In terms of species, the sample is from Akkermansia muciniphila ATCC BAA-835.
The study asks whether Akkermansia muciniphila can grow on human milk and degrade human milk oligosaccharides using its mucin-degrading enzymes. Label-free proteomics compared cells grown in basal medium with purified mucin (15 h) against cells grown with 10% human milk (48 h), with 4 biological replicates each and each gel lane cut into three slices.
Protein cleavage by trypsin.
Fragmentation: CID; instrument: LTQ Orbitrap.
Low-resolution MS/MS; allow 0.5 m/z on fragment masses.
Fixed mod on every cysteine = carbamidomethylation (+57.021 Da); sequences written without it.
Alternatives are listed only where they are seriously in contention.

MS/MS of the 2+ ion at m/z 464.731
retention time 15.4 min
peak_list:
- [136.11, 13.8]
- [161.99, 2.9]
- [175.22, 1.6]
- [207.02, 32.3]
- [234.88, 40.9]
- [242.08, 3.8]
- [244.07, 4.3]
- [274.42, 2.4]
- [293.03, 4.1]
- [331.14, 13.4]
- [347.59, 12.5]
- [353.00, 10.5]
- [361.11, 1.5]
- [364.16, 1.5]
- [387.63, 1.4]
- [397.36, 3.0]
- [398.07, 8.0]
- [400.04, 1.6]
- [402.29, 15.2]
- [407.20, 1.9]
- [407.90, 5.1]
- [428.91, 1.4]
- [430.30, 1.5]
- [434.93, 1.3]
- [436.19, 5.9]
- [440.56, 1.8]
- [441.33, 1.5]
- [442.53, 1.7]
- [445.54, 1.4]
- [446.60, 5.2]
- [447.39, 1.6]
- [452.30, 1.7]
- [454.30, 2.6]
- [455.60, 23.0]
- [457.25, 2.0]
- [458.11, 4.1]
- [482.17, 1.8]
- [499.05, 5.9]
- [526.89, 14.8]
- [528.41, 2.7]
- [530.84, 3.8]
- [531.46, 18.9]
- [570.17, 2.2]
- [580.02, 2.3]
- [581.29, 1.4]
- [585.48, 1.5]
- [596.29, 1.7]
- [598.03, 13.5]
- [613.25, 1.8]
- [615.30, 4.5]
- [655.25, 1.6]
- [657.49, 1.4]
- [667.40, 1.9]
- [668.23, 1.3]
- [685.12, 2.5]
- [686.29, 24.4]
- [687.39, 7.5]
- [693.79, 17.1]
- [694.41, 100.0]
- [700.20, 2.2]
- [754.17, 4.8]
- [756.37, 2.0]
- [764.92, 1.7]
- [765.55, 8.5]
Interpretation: YAYEAGVR, 99%
Modifications: none
Formula: C42H61N11O13
Calculated mass: 927.4450 Da
Protein: 2,3-bisphosphoglycerate-independent phosphoglycerate mutase (gpmI, B2UMU5)
Residues whose order the peaks leave open: G6-V7
Identified fragments:
331.14  y3
402.29  y4
531.46  y5
694.41  y6
347.59  y6^2+
765.55  y7
234.88  b2
398.07  b3
526.89  b4
598.03  b5
754.17  b7
580.02  b5-H2O
207.02  a2
499.05  a4
570.17  a5
455.60  prec-H2O^2+